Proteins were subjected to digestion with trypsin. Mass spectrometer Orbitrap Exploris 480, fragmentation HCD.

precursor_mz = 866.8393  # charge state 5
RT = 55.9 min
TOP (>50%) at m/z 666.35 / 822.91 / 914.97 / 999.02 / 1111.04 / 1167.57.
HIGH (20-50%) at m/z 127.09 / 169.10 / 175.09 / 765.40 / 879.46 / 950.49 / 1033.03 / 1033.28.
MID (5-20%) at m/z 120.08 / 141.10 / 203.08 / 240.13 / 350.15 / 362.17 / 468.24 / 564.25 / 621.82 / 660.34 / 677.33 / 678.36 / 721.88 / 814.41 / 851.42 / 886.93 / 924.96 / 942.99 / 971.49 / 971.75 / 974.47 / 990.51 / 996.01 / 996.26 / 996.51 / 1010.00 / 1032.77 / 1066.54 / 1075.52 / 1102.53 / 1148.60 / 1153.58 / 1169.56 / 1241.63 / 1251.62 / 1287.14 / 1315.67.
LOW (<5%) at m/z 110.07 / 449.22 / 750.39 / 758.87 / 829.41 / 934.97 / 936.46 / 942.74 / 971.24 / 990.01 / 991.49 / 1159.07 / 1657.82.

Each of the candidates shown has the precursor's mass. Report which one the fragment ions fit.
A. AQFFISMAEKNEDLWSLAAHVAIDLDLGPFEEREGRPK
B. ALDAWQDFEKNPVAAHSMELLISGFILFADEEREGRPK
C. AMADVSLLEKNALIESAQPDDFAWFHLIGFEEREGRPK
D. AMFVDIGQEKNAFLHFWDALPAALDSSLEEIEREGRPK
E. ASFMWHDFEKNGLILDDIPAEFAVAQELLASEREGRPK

D, AMFVDIGQEKNAFLHFWDALPAALDSSLEEIEREGRPK. Compare the matched b and y ions: 6 for A, 0 for B, 2 for C, 24 for D and 0 for E.

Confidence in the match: very strong
Fragment annotation:
y10 2+	621.82
y11 2+	678.36
y12 2+	721.88
y13 2+	765.40
y14 2+	822.91
y15 2+	879.46
y16 2+	914.97
y17 2+	950.49
y18 2+	999.02
y18 3+	666.35
y21 2+	1148.60
y22 2+	1241.63
b2	203.08
b3	350.15
b4	449.22
b5	564.25
b6	677.33
b15 2+	851.42
b16 2+	924.96
b18 2+	1075.52
b19 2+	1111.04
b20 2+	1167.57
b22 2+	1251.62
b23 2+	1287.14
y14-NH3 2+	814.41
y18-H2O 2+	990.01
y18-NH3 2+	990.51
b10-NH3	1102.53
b20-NH3 2+	1159.07
a2	175.09
PA-CO internal	141.10
PA internal	169.10
PAA internal	240.13
FVD internal	362.17
PAALD internal	468.24
immonium H	110.07
immonium F	120.08